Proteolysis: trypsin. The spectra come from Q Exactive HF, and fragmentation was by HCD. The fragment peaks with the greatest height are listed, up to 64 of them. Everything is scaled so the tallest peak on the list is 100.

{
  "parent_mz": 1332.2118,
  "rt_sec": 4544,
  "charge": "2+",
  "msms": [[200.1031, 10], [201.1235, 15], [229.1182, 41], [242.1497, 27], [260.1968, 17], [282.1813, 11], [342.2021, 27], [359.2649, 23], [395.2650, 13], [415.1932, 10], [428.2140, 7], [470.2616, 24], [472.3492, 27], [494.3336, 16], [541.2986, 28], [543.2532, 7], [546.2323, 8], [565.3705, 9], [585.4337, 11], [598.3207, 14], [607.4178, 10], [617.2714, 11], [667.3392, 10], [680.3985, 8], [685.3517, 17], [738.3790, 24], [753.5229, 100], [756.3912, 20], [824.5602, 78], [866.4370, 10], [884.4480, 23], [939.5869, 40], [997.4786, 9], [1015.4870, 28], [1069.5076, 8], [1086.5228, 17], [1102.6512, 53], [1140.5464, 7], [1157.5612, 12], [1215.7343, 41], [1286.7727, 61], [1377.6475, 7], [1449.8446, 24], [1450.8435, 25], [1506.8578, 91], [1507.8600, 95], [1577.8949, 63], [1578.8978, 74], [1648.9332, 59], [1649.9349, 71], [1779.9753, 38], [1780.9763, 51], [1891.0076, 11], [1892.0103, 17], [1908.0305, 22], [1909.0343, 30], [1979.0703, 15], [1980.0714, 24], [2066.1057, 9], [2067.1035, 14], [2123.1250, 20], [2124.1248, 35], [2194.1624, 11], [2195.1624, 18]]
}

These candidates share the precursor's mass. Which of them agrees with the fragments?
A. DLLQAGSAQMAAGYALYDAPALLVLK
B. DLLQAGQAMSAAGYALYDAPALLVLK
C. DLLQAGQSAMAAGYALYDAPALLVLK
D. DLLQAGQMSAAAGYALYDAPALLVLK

Final answer: A, DLLQAGSAQMAAGYALYDAPALLVLK. Totals of matched b and y ions: 32 for A, 26 for B, 28 for C and 26 for D.

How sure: 99%
Peak labels:
internal QA: 200.1031
a2+: 201.1235
b2+: 229.1182
internal LQ: 242.1497
y2+: 260.1968
internal PAL: 282.1813
b3+: 342.2021
y3+: 359.2649
internal PALL: 395.2650
b4+: 470.2616
y4+: 472.3492
internal PALLV: 494.3336
b5+: 541.2986
y5+: 585.4337
b6+: 598.3207
internal PALLVL: 607.4178
b7-H2O+: 667.3392
b7+: 685.3517
b8-H2O+: 738.3790
y7+: 753.5229
b8+: 756.3912
y8+: 824.5602
b9-H2O+: 866.4370
b9+: 884.4480
y9+: 939.5869
b10-H2O+: 997.4786
b10+: 1015.4870
b11-NH3+: 1069.5076
b11+: 1086.5228
y10+: 1102.6512
b12-NH3+: 1140.5464
b12+: 1157.5612
y11+: 1215.7343
y12+: 1286.7727
b14+: 1377.6475
y13+: 1449.8446
y13+ isotope: 1450.8435
y14+: 1506.8578
y14+ isotope: 1507.8600
y15+: 1577.8949
y15+ isotope: 1578.8978
y16+: 1648.9332
y16+ isotope: 1649.9349
y17+: 1779.9753
y17+ isotope: 1780.9763
y18-NH3+: 1891.0076
y18-NH3+ isotope: 1892.0103
y18+: 1908.0305
y18+ isotope: 1909.0343
y19+: 1979.0703
y19+ isotope: 1980.0714
y20+: 2066.1057
y20+ isotope: 2067.1035
y21+: 2123.1250
y21+ isotope: 2124.1248
y22+: 2194.1624
y22+ isotope: 2195.1624